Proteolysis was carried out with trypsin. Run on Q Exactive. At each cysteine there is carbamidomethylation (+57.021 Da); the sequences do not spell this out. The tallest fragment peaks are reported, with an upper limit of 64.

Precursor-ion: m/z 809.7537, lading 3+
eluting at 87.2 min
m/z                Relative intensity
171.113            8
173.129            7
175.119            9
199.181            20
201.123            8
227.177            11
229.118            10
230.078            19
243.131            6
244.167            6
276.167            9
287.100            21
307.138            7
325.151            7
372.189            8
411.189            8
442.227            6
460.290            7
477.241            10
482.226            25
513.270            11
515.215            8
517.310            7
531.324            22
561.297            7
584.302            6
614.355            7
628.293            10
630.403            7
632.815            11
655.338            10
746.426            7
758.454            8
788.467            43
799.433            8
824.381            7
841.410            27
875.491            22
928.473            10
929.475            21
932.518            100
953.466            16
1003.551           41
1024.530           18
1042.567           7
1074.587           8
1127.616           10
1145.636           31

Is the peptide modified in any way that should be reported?
No.

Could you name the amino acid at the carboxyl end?
Arginine [R].

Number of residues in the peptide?
Residue count: 27.

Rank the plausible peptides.
NDGIDIAAAPGSTVAAAGSGTVAAITR (0.99)

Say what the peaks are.
171.113 GI internal
173.129 TV-CO internal
175.119 y1
201.123 TV internal
229.118 ID internal
230.078 b2
276.167 y2
287.100 b3
460.290 y4
513.270 PGSTVA internal
515.215 b5
531.324 y5
628.293 b6
630.403 y6
788.467 y8
824.381 b9-NH3
841.410 b9
875.491 y9
932.518 y10
1003.551 y11
1074.587 y12
1127.616 y13-H2O
1145.636 y13

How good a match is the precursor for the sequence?
-0.4 ppm, based on a calculated m/z of 809.7540.